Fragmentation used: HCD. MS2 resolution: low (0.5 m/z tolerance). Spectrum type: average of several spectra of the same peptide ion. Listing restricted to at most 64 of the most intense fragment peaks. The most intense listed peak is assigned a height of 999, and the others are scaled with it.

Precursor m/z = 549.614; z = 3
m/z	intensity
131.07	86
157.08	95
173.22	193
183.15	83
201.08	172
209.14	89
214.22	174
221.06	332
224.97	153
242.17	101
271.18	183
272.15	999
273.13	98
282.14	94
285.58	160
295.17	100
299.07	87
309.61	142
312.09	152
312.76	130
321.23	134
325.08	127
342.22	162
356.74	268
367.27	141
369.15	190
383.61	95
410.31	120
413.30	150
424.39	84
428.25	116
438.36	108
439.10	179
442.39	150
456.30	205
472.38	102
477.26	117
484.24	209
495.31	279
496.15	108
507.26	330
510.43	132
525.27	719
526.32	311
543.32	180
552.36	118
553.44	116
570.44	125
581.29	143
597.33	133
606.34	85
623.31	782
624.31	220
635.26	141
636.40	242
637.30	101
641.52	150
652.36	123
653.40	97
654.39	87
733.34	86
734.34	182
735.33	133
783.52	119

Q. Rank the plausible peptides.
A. LSAAVQAAAIQPSS[Phospho]PR (0.95)

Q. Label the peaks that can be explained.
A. 201.08 [b2+]; 272.15 [y2+ or b3+]; 356.74 [b8++]; 428.25 [y4-H3PO4+]; 439.10 [y3+]; 442.39 [b5+]; 525.27 [y5-H3PO4+]; 552.36 [b6-H2O+ or b12-H2O++]; 570.44 [b6+]; 623.31 [y5+]; 624.31 [y5+ isotope]; 783.52 [b9+]

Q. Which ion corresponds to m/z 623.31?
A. Ion y5+ is the peak at m/z 623.31: the last 5 residues (PSSPR), charge 1+.

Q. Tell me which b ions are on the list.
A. b2, b5, b6, b8 and b9.